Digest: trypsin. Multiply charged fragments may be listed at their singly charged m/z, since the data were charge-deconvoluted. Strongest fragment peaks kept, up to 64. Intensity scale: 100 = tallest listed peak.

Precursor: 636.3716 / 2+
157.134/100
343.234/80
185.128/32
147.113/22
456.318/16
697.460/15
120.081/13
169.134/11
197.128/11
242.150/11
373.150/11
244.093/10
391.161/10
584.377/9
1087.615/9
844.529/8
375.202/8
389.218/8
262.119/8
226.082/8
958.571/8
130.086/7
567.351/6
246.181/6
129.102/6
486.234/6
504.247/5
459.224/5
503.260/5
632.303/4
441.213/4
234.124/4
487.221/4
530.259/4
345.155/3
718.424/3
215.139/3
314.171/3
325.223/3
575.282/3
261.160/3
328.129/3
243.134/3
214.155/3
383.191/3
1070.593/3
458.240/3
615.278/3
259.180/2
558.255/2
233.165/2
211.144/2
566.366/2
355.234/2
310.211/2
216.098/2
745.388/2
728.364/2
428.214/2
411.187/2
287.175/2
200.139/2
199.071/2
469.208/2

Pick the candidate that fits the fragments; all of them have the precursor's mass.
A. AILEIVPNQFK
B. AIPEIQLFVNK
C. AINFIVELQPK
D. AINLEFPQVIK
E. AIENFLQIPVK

Option E. How many b and y ions does each candidate match? 3 for A, 4 for B, 3 for C, 4 for D and 13 for E.

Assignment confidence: 99%
Peaks accounted for: [(120.081, "Imm-F"), (129.102, "y1-18"), (130.086, "y1-17"), (147.113, "y1"), (157.134, "a2"), (169.134, "internal PV-28"), (185.128, "b2"), (197.128, "internal PV"), (211.144, "internal IP"), (214.155, "internal LQ-28"), (215.139, "internal IE-28"), (216.098, "internal EN-28"), (226.082, "internal EN-18"), (233.165, "internal FL-28"), (234.124, "internal NF-28"), (242.150, "internal LQ"), (243.134, "internal IE"), (244.093, "internal EN"), (246.181, "y2"), (261.160, "internal FL"), (262.119, "internal NF"), (310.211, "internal IPV"), (314.171, "b3"), (325.223, "y3-18"), (343.234, "y3"), (355.234, "internal LQI"), (373.150, "internal ENF-18"), (375.202, "internal NFL"), (389.218, "internal FLQ"), (391.161, "internal ENF"), (411.187, "b4-17"), (428.214, "b4"), (456.318, "y4"), (503.260, "internal NFLQ"), (504.247, "internal IENF"), (558.255, "b5-17"), (567.351, "y5-17"), (575.282, "b5"), (584.377, "y5"), (697.460, "y6"), (844.529, "y7"), (958.571, "y8"), (1070.593, "y9-17"), (1087.615, "y9")]